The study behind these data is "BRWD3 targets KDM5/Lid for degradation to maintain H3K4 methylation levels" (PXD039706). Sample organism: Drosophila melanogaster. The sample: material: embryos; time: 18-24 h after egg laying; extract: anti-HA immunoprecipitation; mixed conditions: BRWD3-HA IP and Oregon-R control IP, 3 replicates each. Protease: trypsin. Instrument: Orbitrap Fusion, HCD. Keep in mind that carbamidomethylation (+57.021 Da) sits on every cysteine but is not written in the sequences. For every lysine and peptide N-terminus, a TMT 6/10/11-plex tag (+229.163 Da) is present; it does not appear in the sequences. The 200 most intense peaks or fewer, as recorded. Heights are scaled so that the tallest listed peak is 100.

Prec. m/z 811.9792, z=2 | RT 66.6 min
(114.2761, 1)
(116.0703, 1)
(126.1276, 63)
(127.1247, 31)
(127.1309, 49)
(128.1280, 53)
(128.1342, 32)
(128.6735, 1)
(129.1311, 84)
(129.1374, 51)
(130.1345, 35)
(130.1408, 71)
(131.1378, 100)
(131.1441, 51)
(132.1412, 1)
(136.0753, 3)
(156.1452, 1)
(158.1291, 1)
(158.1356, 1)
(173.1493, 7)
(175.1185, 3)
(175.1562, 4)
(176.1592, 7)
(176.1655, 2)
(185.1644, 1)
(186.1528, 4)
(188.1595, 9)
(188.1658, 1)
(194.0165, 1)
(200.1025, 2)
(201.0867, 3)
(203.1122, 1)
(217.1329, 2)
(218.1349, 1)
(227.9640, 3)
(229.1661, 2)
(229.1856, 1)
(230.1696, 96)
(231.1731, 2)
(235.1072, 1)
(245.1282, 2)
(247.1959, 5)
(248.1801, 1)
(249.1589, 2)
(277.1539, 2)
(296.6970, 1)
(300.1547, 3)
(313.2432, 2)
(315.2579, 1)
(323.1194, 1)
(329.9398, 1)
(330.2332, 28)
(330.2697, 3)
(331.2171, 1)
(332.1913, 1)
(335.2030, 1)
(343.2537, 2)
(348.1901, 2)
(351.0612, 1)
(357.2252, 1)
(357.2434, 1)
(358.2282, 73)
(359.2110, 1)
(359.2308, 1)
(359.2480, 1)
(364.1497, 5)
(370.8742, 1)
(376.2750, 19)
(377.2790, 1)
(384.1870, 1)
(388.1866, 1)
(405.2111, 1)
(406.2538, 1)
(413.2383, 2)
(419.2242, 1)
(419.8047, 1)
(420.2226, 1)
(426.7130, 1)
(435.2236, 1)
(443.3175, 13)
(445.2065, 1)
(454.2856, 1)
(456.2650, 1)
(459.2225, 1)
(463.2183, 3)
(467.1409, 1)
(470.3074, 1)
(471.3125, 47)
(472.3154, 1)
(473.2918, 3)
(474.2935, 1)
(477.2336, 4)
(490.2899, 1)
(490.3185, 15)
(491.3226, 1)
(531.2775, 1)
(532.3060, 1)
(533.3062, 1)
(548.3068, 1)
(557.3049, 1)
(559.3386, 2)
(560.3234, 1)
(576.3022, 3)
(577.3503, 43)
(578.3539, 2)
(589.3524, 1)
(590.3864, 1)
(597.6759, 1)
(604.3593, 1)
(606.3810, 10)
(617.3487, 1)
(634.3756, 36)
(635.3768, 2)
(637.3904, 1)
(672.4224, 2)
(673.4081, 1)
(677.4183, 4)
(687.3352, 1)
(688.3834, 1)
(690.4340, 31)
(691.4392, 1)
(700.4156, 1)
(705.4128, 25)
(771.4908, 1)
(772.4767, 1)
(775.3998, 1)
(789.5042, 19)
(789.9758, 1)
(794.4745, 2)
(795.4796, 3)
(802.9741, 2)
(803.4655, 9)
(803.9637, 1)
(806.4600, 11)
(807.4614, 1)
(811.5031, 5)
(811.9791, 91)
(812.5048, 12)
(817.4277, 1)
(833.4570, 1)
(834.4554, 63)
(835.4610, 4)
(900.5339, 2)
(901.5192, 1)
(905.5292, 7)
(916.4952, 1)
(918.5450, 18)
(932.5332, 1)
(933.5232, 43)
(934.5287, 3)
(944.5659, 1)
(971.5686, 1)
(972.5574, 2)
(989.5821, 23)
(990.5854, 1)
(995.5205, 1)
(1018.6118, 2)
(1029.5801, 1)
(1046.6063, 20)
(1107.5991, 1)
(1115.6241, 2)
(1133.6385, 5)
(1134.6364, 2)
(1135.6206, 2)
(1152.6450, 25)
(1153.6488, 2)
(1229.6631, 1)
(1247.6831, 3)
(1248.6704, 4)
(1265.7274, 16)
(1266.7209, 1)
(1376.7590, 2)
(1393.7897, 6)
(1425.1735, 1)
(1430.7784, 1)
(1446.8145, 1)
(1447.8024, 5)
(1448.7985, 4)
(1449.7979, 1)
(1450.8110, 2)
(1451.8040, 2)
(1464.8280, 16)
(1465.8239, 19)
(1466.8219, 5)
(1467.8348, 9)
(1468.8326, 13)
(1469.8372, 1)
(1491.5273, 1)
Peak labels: 126.1276 [reporter ion] | 127.1247 [reporter ion] | 127.1309 [reporter ion] | 128.1280 [reporter ion] | 128.1342 [reporter ion] | 129.1311 [reporter ion] | 129.1374 [reporter ion] | 130.1345 [reporter ion] | 130.1408 [reporter ion] | 131.1378 [reporter ion] | 131.1441 [reporter ion] | 132.1412 [reporter ion isotope] | 136.0753 [Imm-Y] | 201.0867 [int AE] | 230.1696 [tag ion] | 231.1731 [tag ion isotope] | 235.1072 [int YA] | 249.1589 [int LY-28] | 277.1539 [int LY] | 300.1547 [int AEV] | 330.2332 [a1] | 348.1901 [int LYA] | 358.2282 [b1] | 359.2308 [b1 isotope] | 359.2480 [y1-17] | 364.1497 [int YAE] | 376.2750 [y1] | 377.2790 [y1 isotope] | 413.2383 [int AEVI] | 443.3175 [a2] | 454.2856 [b2-17] | 463.2183 [int YAEV] | 471.3125 [b2] | 472.3154 [b2 isotope] | 473.2918 [y2-17] | 474.2935 [y2-17 isotope] | 477.2336 [int LYAE] | 490.3185 [y2] | 491.3226 [y2 isotope] | 559.3386 [y3-18] | 560.3234 [y3-17] | 577.3503 [y3] | 578.3539 [y3 isotope] | 606.3810 [a3] | 617.3487 [b3-17] | 634.3756 [b3] | 635.3768 [b3 isotope] | 672.4224 [y4-18] | 673.4081 [y4-17] | 677.4183 [a4] | 688.3834 [b4-17] | 690.4340 [y4] | 691.4392 [y4 isotope] | 705.4128 [b4] | 771.4908 [y5-18] | 772.4767 [y5-17] | 789.5042 [y5] | 802.9741 [parent-18^2] | 803.4655 [parent-17^2] | 803.9637 [parent-17^2 isotope] | 806.4600 [a5] | 807.4614 [a5 isotope] | 811.9791 [parent^2] | 817.4277 [b5-17] | 834.4554 [b5] | 835.4610 [b5 isotope] | 900.5339 [y6-18] | 901.5192 [y6-17] | 905.5292 [a6] | 916.4952 [b6-17] | 918.5450 [y6] | 933.5232 [b6] | 934.5287 [b6 isotope] | 971.5686 [y7-18] | 972.5574 [y7-17] | 989.5821 [y7] | 990.5854 [y7 isotope] | 1018.6118 [a7] | 1029.5801 [b7-17] | 1046.6063 [b7] | 1115.6241 [b8-18] | 1133.6385 [b8] | 1134.6364 [b8 isotope] | 1135.6206 [y8-17] | 1152.6450 [y8] | 1153.6488 [y8 isotope] | 1229.6631 [b9-18] | 1247.6831 [b9] | 1265.7274 [y9] | 1266.7209 [y9 isotope]
Best hit: QLYAEVISNK [very high]
PTMs: only the fixed ones
Precursor mass error: -0.4 ppm
Share of listed intensity explained: 87%
Protein's organism: Drosophila melanogaster
Residues whose order the peaks leave open: none